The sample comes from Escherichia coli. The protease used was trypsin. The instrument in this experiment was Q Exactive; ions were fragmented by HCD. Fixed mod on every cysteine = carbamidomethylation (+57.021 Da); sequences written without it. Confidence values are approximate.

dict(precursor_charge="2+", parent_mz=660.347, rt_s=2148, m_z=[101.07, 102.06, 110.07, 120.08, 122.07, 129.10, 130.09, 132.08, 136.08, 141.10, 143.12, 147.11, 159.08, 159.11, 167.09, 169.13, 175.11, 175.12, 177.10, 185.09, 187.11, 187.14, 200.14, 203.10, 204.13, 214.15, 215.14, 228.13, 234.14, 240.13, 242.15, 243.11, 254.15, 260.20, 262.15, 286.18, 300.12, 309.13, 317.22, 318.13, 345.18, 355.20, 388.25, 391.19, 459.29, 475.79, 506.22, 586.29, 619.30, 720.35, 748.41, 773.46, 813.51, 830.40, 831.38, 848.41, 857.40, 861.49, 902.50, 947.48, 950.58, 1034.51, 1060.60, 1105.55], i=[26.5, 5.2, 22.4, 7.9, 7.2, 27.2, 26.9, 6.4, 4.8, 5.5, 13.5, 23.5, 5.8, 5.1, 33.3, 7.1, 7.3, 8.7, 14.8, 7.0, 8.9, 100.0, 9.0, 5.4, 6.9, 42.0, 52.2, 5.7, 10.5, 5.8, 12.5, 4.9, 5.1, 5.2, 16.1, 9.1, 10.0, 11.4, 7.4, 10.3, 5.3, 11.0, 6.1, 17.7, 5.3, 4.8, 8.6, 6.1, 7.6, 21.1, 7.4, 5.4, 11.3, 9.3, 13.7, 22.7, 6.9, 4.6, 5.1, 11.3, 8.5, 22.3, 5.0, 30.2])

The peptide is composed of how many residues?
The peptide has 12 residues.

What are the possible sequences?
TLASVQTLDESR
Match confidence: 99%

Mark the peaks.
175.12: y1 | 262.15: y2 | 391.19: y3 | 506.22: y4 | 619.30: y5 | 720.35: y6 | 848.41: y7 | 947.48: y8 | 1034.51: y9 | 1105.55: y10 | 215.14: b2 | 286.18: b3 | 830.40: y7-H2O | 831.38: y7-NH3 | 355.20: b4-H2O | 187.14: a2 | 159.08: internal AS | 159.11: internal SV-CO | 187.11: internal SV | 200.14: internal VQ-CO | 228.13: internal VQ | 101.07: imm(Q) | 102.06: imm(E)

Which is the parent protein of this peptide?
Probable acrylyl-CoA reductase AcuI (acuI, P26646), residues 13 to 24.

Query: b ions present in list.
b2 and b3.